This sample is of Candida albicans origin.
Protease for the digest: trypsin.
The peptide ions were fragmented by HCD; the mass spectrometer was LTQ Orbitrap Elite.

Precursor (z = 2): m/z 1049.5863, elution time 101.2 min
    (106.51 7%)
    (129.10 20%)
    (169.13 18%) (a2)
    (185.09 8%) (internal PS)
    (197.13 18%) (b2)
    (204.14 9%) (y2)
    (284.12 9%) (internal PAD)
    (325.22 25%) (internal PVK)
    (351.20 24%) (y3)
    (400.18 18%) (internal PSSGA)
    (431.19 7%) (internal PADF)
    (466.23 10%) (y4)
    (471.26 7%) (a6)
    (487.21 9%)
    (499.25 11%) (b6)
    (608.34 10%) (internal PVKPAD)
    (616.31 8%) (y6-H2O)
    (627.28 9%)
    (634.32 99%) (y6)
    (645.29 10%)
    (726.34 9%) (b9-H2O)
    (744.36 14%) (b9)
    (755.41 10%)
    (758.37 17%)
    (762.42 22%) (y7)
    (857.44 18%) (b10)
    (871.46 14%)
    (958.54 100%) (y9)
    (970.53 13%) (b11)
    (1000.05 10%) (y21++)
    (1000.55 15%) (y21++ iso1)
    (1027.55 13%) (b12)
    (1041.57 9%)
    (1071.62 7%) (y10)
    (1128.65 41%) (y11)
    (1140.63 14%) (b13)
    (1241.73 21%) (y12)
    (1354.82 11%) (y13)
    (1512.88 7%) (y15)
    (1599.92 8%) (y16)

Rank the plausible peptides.
1. VPSSGASSALIGIPVKPADFGK	high, 99%